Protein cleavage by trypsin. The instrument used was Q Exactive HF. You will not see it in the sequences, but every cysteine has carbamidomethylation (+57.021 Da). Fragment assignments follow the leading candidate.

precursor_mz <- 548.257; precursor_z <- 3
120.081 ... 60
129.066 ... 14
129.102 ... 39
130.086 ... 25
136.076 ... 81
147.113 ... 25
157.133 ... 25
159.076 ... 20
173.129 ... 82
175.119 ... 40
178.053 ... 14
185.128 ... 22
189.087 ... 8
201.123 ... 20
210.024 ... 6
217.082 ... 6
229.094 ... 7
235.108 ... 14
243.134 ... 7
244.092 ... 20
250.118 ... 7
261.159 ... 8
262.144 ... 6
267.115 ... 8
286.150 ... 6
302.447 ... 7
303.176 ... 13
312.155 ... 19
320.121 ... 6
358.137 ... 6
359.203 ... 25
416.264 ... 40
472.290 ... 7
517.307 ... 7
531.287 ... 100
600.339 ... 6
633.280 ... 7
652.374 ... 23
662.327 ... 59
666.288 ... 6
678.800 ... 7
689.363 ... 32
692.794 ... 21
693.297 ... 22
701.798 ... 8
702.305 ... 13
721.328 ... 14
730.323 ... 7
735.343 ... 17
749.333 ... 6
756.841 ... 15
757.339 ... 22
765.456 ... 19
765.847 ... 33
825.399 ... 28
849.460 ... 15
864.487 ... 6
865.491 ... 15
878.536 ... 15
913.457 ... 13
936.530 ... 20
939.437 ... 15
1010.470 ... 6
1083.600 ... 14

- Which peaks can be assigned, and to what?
  175.12 is y1 +R | 303.18 is y2 +Q | 416.26 is y3 +L | 531.29 is y4 +N[+0.9840] | 662.33 is y5 +M | 825.40 is y6 +Y | 939.44 is y7 +N | 1010.47 is y8 +A | 129.07 is b2 +AG | 244.09 is b3 +D | 633.28 is b6 +FLE | 286.15 is y2-NH3 | 749.33 is y12-NH3²⁺ | 320.12 is GDF internal | 120.08 is Imm-F | 136.08 is Imm-Y

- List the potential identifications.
  AGDFLEANYMN[+0.9840]LQR [99%]

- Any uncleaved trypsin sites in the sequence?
  No site was missed.

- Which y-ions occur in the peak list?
  y1, y2, y3, y4, y5, y6, y7 and y8.